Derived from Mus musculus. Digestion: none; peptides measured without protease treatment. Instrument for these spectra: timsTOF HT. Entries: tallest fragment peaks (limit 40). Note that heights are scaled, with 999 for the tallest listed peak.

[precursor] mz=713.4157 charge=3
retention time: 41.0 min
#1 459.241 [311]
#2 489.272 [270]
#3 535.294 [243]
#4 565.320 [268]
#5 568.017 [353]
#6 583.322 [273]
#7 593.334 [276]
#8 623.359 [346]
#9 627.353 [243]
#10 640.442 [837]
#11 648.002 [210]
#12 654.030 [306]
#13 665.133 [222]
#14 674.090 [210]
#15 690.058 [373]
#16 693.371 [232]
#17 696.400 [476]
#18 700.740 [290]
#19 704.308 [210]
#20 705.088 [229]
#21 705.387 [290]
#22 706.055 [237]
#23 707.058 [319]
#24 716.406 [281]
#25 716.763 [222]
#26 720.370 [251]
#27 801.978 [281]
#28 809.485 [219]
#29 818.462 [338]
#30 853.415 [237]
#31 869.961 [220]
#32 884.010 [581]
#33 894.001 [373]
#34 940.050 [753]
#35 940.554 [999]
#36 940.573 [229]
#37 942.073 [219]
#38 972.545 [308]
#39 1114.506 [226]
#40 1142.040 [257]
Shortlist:
  MKLYSLSVLYKGDPKAVLL (confidence 60%)
Measured neutral mass: 2137.225 Da
Peaks accounted for:
m/z 640.442: y6
m/z 801.978: y15²⁺
m/z 940.050: y17²⁺
m/z 940.554: y17²⁺ isotope
m/z 940.573: y9